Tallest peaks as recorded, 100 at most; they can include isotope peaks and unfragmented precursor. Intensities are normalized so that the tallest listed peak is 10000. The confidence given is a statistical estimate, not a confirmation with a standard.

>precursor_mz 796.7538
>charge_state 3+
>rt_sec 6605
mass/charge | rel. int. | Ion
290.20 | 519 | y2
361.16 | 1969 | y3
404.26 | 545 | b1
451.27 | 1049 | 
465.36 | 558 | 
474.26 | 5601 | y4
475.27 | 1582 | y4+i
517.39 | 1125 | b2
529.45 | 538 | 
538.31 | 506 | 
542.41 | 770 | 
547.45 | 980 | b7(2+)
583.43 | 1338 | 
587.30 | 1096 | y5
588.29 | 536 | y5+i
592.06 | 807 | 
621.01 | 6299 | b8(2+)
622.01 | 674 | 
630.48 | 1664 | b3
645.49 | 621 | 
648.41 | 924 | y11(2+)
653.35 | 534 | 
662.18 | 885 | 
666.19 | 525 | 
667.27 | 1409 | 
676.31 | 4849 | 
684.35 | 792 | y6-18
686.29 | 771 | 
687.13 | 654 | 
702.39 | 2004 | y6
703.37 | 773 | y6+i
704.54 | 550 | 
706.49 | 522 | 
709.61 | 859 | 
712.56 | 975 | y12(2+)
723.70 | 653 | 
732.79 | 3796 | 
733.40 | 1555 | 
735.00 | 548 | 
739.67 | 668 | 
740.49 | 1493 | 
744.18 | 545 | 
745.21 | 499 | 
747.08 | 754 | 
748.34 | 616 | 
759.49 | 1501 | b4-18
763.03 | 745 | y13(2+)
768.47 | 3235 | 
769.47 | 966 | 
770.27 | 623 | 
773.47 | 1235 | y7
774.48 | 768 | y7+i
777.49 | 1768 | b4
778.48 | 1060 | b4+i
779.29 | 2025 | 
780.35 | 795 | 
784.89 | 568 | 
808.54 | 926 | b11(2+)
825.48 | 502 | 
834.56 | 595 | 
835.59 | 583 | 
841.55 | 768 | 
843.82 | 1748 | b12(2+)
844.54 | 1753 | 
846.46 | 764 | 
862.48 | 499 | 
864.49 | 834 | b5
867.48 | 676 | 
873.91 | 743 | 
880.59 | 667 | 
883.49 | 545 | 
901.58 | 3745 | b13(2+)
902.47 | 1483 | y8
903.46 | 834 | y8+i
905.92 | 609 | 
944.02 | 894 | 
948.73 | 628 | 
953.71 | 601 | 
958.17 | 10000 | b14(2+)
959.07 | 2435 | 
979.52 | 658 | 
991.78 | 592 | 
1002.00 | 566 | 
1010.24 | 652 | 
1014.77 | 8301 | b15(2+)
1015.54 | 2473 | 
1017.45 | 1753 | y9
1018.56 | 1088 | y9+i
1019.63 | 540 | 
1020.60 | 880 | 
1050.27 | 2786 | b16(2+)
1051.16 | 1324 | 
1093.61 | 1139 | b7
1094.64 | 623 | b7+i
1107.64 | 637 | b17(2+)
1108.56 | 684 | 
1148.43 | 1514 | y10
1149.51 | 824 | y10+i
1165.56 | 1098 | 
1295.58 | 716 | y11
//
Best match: [TMTpro]-VILFSTQFMDEADILADR (secure)
Mods: a TMTpro tag on the N-terminus
Elemental formula: C101[13C]7H171N23[15N]2O33S
Explained intensity: 55%
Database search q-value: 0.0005
Protein: ABC-type organic anion transporter ABCA8 (ABCA8, O94911)
Position in protein: 667-684
Order not fixed by the main ion series: none

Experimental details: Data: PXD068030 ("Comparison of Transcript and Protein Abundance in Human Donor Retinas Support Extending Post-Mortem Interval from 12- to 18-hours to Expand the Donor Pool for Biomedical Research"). Species of origin: Homo sapiens. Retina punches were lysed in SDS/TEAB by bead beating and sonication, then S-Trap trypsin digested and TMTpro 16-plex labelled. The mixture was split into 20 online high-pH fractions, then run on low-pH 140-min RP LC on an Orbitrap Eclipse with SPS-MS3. Sample conditions: material: retina (macular punch inferior to fovea); mixed in multiplex: post-mortem interval 12 h and 18 h, 7 donors; fraction: high pH fraction 30% acetonitrile. Protein cleavage by trypsin. Fragmentation: CID; instrument: Orbitrap Eclipse. Low-resolution MS/MS; allow 0.5 m/z on fragment masses.